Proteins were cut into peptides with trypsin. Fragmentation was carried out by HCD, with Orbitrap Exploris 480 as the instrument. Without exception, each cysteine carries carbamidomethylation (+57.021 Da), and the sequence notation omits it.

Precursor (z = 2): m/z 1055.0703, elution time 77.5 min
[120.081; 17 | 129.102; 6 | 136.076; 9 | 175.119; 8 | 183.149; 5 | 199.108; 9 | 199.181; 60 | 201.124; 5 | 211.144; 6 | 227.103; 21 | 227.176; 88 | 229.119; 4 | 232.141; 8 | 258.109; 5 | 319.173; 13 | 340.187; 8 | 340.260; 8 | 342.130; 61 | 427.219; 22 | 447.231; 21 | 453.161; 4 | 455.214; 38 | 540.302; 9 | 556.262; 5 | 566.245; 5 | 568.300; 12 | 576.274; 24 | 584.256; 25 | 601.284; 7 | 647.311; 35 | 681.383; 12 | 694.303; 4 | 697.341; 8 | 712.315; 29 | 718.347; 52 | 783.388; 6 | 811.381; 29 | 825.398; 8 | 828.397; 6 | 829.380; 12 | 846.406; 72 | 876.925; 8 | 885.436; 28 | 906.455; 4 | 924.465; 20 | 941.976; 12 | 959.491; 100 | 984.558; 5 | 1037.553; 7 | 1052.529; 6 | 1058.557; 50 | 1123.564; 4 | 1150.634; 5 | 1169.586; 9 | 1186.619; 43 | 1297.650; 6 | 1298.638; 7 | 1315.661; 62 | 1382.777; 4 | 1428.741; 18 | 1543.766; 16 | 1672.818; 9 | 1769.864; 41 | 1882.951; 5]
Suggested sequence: LILPEDIEQVIQAAEQSGR, probability 90%
Elemental formula: C91H153N25O32; Intensity explained: 84%; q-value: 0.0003; Order taken from the database: none
Peak identities: y1 175.119, y2 232.141, y3 319.173, y4 447.231, y5 576.274, y6 647.311, y7 718.347, y8 846.406, y9 959.491, y10 1058.557, y11 1186.619, y12 1315.661, y13 1428.741, y14 1543.766, y15 1672.818, y16 1769.864, y16++ 885.436, y17 1882.951, y17++ 941.976, b2 227.176, b3 340.260, b6 681.383, b10 1150.634, y8-H2O 828.397, y8-NH3 829.380, y11-NH3 1169.586, y12-H2O 1297.650, y12-NH3 1298.638, y16-NH3++ 876.925, a2 199.181, int. LP-CO 183.149, int. PE-CO 199.108, int. DI-CO 201.124, int. LP 211.144, int. PE 227.103, int. DI 229.119, int. EQ 258.109, int. LPE 340.187, int. PED 342.130, int. LPED 455.214, int. PEDIE 584.256, int. PEDIEQ 712.315